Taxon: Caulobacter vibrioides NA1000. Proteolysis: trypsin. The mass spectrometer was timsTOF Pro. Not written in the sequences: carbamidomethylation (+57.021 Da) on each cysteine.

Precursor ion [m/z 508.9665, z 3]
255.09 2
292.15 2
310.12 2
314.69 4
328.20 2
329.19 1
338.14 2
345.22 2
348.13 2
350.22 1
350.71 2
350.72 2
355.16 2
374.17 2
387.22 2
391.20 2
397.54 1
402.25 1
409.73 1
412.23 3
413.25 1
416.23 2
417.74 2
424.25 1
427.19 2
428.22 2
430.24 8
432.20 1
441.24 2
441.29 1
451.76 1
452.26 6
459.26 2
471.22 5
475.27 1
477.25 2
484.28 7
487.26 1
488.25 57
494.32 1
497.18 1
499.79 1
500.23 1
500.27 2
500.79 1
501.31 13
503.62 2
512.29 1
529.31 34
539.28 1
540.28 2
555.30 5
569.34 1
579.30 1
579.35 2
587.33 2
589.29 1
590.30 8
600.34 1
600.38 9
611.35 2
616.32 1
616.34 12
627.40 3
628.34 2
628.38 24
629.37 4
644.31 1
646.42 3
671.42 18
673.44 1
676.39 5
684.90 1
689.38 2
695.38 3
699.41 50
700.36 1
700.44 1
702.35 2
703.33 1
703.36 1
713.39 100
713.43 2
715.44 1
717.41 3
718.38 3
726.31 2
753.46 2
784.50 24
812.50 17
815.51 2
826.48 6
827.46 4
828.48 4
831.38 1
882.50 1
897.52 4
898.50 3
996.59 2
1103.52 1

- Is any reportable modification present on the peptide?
  The answer is no.

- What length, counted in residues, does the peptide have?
  It contains 14 residues.

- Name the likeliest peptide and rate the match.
  1. RATTVVALPKPTDR (prob. 99%)

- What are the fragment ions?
  y_3 391.20, y_4 488.25, y_5 616.34, y_6 713.39, y_7 826.48, y_8 897.52, y_9 996.59, y_13^2+ 684.90, b_3 329.19, b_4 430.24, b_5 529.31, b_6 628.38, b_6^2+ 314.69, b_7 699.41, b_7^2+ 350.22, b_8 812.50, y_3-17 374.17, y_4-17 471.22, y_6-18 695.38, y_13-17^2+ 676.39, b_4-18 412.23, b_5-17 512.29, b_6-17 611.35, a_4 402.25, a_5 501.31, a_6 600.38, a_7 671.42, a_8 784.50, internal PKPTD 539.28

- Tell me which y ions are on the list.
  y3, y4, y5, y6, y7, y8, y9 and y13.

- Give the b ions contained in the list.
  b3, b4, b5, b6, b7 and b8.